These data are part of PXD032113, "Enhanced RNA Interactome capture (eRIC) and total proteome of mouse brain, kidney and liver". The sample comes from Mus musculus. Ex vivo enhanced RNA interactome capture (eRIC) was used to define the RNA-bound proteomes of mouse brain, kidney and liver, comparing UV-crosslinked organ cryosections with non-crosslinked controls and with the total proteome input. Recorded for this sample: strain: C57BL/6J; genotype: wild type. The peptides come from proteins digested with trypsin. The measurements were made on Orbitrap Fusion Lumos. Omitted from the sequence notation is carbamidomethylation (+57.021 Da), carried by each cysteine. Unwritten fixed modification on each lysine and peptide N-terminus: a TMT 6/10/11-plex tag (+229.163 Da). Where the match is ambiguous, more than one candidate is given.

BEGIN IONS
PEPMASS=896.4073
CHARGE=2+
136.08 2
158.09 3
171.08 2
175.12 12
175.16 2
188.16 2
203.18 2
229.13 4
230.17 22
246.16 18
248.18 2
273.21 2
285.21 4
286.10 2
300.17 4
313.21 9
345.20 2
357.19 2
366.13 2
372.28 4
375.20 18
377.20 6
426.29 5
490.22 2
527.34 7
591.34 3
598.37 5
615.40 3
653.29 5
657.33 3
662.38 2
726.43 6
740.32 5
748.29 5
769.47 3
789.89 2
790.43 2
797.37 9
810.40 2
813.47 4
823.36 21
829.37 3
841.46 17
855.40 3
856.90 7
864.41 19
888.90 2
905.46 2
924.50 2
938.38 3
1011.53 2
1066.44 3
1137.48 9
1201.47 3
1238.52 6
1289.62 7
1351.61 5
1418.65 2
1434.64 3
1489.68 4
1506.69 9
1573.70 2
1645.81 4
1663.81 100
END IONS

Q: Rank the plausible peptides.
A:
#1 M[Oxidation]LTAQDM[Oxidation]SYDEAR (99%)

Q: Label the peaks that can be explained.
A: 230.17 -> whole tag | 823.36 -> y7-CH4SO+ | 864.41 -> precursor-CH4SO++ | 246.16 -> y2+ | 375.20 -> y3+ | 841.46 -> b6-CH4SO+ | 175.12 -> y1+ | 1137.48 -> y10-CH4SO+ | 527.34 -> b3-CH4SO+ | 377.20 -> b1+ | 1238.52 -> y11-CH4SO+ | 726.43 -> b5-CH4SO+ | 598.37 -> b4-CH4SO+ | 426.29 -> b2-CH4SO+ | 740.32 -> y6+ | 653.29 -> y5+ | 1351.61 -> y12-CH4SO+ | 229.13 -> y2-NH3+ | 1201.47 -> y10+ | 938.38 -> y8-CH4SO+ | 1066.44 -> y9-CH4SO+ | 591.34 -> b3+ | 158.09 -> y1-NH3+ | 366.13 -> SYD internal | 136.08 -> imm. Y | 357.19 -> y3-H2O+ | 490.22 -> y4+ | 905.46 -> b6+ | 790.43 -> b5+ | 662.38 -> b4+

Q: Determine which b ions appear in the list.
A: b1, b3, b4, b5 and b6.

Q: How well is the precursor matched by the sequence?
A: The error is -1.0 ppm relative to the theoretical m/z of 896.4082.